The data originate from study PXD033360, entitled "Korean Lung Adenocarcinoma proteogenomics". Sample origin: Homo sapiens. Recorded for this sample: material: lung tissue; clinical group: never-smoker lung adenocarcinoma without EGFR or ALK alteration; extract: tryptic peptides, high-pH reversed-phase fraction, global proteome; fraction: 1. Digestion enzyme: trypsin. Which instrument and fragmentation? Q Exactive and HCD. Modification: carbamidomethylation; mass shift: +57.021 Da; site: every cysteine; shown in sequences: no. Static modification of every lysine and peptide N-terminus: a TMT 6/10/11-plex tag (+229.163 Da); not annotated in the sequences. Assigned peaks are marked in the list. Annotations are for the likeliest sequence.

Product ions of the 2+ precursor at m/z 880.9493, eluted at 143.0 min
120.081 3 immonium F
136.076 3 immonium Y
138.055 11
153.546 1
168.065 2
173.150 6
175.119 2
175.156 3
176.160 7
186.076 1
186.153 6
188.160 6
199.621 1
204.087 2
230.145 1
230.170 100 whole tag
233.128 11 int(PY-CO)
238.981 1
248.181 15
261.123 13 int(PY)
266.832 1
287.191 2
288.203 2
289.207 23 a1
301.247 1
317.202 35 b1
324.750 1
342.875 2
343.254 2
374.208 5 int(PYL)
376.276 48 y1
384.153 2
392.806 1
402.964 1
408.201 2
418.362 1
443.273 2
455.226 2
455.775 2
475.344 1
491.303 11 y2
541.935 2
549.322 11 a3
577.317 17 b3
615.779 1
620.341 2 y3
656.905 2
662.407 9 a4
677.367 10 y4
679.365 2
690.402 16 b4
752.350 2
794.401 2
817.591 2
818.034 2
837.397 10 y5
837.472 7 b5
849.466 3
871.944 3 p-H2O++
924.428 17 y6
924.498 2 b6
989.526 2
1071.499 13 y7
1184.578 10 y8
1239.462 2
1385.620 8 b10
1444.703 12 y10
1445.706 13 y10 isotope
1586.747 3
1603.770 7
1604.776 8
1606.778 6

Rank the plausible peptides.
SPYLFSCGEDK 99%

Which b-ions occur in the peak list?
b1, b3, b4, b5, b6 and b10.

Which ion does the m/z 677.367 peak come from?
The m/z 677.367 peak is y4, meaning the last 4 residues (GEDK), charge 1+.